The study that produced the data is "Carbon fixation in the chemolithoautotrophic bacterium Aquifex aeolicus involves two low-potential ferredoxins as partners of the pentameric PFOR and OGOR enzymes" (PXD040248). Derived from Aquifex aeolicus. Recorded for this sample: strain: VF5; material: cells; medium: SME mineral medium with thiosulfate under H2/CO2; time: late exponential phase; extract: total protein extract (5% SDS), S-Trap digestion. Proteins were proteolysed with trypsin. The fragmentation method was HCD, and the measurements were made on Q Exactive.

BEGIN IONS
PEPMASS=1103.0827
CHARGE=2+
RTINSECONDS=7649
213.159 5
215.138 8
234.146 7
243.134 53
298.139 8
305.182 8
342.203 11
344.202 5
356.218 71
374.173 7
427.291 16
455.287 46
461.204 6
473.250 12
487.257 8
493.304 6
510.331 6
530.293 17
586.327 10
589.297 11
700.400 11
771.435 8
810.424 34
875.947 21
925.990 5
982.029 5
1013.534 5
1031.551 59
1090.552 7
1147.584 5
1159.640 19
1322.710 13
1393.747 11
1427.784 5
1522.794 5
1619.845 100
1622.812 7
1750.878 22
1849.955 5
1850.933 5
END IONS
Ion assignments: y2 +SK 234.146, y3 +A 305.182, y6 +GPA 530.293, y8 +GL 700.400, y9 +A 771.435, y11 +PY 1031.551, y12 +K 1159.640, y13 +Y 1322.710, y14 +A 1393.747, y15 +E 1522.794, y16 +P 1619.845, y16++ 810.424, y17 +M 1750.878, y17++ 875.947, y18 +V 1849.955, y19++ +I 982.029, b2 +LE 243.134, b3 +I 356.218, b4 +V 455.287, b5 +M 586.327, y11-H2O 1013.534, a2 215.138, a4 427.291, int(IV) 213.159, int(PEA) 298.139, int(EIV) 342.203, int(IVM) 344.202, int(PEAY) 461.204, int(PEAYK) 589.297
Shortlist:
1) LEIVMPEAYKPYAGLGPAASK | 0.99
Modified residues: none | Formula: C102H161N23O29S | Theoretical neutral mass: 2204.1551 Da | Backbone bonds with an ion: 14 of 20 | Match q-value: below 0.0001 | Protein: Uncharacterized protein aq_1259 (aq_1259, O67300) | Taxon: Aquifex aeolicus | Residues whose order the peaks leave open: L1-E2, P11-Y12, G14-L15, G16-A18, S20-K21